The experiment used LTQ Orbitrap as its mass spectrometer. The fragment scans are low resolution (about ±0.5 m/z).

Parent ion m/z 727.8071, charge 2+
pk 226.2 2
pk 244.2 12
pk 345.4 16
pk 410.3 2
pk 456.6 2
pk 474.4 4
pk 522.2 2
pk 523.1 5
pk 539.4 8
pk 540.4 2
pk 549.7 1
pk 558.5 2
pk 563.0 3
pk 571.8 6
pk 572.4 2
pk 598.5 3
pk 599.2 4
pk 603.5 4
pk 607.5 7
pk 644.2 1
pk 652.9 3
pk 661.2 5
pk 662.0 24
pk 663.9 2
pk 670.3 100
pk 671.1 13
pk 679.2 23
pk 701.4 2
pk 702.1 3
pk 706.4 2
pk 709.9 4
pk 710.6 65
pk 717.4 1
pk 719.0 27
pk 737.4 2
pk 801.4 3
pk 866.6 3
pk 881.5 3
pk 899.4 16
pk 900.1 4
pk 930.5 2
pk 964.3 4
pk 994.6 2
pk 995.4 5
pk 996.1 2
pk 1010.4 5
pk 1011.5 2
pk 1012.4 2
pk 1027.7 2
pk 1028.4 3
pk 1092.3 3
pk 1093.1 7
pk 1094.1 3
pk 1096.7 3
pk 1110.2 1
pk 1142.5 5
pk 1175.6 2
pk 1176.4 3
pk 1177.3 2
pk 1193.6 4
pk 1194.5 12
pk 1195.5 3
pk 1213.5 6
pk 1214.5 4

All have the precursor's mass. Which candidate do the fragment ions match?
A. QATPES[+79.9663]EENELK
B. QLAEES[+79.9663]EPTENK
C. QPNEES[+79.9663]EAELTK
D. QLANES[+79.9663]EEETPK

Answer: D
Per candidate, the matched b and y ions number 2 for A, 8 for B, 6 for C and 12 for D.

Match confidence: confident, 99%
Ions assigned: {"244.2": "y2", "345.4": "y3", "474.4": "y4", "899.4": "y7", "1028.4": "y8", "1142.5": "y9", "571.8": "y9 2+", "1213.5": "y10", "226.2": "y2-H2O", "801.4": "y7-H3PO4", "930.5": "y8-H3PO4", "1010.4": "y8-H2O", "539.4": "b5-NH3", "964.3": "b8-NH3", "1012.4": "b9-H3PO4", "1193.6": "b10-H2O", "1194.5": "b10-NH3", "679.2": "precursor-H3PO4 2+", "719.0": "precursor-H2O 2+", "540.4": "b5-NH3 isotope", "1214.5": "y10 isotope"}